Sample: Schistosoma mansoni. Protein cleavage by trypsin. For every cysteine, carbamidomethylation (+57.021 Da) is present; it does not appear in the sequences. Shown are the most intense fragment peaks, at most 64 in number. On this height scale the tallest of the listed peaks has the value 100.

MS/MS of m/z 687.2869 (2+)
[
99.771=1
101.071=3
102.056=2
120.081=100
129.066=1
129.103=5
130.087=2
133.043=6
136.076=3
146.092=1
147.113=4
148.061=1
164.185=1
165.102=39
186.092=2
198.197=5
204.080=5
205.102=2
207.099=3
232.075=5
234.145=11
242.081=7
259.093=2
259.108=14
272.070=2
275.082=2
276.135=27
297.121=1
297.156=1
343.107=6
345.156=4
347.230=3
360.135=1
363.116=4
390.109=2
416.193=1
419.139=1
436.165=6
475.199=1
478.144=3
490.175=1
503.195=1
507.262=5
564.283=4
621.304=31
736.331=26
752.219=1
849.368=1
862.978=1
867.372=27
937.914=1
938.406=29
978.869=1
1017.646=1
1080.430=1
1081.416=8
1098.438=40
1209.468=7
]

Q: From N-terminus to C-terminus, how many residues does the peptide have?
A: It contains 12 residues.

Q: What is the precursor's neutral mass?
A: Using (m/z − 1.00728) × 2, the mass is 1372.559 Da.

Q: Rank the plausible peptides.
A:
#1 FQCAMDGGCLSK, probability 99%

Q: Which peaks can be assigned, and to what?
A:
147.113,y1
234.145,y2
347.230,y3
507.262,y4
564.283,y5
621.304,y6
736.331,y7
867.372,y8
938.406,y9
1098.438,y10
276.135,b2
436.165,b3
129.103,y1-H2O
130.087,y1-NH3
849.368,y8-H2O
1080.430,y10-H2O
1081.416,y10-NH3
259.108,b2-NH3
419.139,b3-NH3
490.175,b4-NH3
204.080,internal-CA-CO
232.075,internal-CA
275.082,internal-GGC
360.135,internal-QCA
363.116,internal-CAM
390.109,internal-DGGC
478.144,internal-CAMD
101.071,Q immonium
120.081,F immonium
133.043,C(cam) immonium